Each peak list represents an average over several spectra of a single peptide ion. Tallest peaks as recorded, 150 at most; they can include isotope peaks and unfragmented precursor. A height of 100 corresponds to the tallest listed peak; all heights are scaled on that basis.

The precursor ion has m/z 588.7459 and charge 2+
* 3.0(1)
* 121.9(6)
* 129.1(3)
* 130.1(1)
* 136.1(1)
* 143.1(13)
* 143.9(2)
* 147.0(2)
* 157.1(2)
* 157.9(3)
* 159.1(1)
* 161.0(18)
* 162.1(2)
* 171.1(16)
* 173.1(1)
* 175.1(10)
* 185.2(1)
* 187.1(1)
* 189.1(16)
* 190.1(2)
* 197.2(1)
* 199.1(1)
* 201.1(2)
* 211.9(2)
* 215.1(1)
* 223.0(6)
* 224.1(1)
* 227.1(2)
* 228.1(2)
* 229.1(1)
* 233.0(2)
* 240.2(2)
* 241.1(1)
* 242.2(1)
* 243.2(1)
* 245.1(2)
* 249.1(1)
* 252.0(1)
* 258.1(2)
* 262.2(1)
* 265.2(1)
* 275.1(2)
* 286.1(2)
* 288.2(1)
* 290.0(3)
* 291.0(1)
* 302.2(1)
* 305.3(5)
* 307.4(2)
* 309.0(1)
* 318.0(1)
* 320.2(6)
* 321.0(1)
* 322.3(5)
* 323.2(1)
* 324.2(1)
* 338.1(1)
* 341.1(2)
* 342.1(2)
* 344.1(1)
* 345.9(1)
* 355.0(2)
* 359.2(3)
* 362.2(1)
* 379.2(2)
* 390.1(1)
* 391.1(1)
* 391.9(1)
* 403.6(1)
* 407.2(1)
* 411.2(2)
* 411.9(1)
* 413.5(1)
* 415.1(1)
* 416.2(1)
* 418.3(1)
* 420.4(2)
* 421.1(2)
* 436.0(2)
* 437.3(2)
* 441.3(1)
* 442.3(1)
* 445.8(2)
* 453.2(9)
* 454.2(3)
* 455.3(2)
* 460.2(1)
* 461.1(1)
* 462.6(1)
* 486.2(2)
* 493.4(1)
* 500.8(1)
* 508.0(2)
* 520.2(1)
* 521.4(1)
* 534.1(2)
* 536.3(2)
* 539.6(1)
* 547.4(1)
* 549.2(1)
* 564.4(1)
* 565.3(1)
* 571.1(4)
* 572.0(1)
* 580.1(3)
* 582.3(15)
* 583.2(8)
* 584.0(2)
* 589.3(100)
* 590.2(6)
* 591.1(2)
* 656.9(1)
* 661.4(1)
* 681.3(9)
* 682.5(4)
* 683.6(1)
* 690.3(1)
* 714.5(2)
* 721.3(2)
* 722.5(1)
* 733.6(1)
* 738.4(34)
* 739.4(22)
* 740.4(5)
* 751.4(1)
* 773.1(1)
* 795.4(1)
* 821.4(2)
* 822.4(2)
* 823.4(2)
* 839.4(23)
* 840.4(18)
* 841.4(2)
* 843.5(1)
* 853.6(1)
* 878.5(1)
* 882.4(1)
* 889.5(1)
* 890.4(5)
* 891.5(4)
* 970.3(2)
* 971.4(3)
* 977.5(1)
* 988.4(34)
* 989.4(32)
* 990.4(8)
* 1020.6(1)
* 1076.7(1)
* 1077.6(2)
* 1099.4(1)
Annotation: y(1)-H2O at 157.1, a(2) at 161.0, b(2)-H2O at 171.1, y(1) at 175.1, b(2) at 189.1, y(2) at 322.3, b(3) at 338.1, b(4)-H2O at 421.1, y(3) at 453.2, y(3) isotope at 454.2, y(4) at 582.3, y(4) isotope at 583.2, y(5) at 681.3, y(5) isotope at 682.5, y(6)-NH3 at 721.3, y(6) at 738.4, y(7)-H2O at 821.4, y(7) at 839.4, y(8)-H2O at 970.3, y(8)-NH3 at 971.4, y(8) at 988.4
Call: STC[+45.9877]TGVEMFR
Est. probability: 99%
PTMs: methylthio (MMTS) blocking on C3
Elemental formula: C47H77N13O16S3
Bonds covered: 8 of 9
Order not fixed by the main ion series: S1-T2

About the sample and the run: The biological material was derived from Escherichia coli. Fragmentation method: HCD. Low-resolution MS/MS; allow 0.5 m/z on fragment masses.